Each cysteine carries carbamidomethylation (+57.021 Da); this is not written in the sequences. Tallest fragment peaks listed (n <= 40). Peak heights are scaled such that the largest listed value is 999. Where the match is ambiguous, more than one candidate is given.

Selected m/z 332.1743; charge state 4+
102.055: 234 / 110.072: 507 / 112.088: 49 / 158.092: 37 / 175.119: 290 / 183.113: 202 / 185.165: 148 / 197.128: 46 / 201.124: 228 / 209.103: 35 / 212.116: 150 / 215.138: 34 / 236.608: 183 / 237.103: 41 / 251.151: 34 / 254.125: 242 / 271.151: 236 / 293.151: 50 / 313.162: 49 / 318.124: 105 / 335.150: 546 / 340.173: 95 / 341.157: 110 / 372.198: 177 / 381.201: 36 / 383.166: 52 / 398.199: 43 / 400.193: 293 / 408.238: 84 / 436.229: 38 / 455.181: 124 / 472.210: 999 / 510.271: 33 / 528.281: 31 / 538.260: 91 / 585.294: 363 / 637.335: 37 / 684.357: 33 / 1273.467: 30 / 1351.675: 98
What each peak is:
mz,ion
175.119,y1
335.150,y2
472.210,y3
236.608,y3(2+)
585.294,y4
293.151,y4(2+)
684.357,y5
271.151,b2
400.193,b3
158.092,y1-17
318.124,y2-17
455.181,y3-17
398.199,y6-18(2+)
254.125,b2-17
383.166,b3-17
372.198,a3
251.151,IH internal
528.281,RELE internal
102.055,immonium E
110.072,immonium H
112.088,immonium R-17
Top hit: NRELEVIHCR 0.99
Modified residues: only the fixed ones
Formula: C54H92N20O17S
Error: +0.8 ppm
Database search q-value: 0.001
Precursor neutral mass: 1324.668 Da

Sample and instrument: Experimental condition: organism: Cyperus esculentus var. sativus. Enzymatic digestion was performed using trypsin. Instrument: Q Exactive HF; fragmentation: HCD.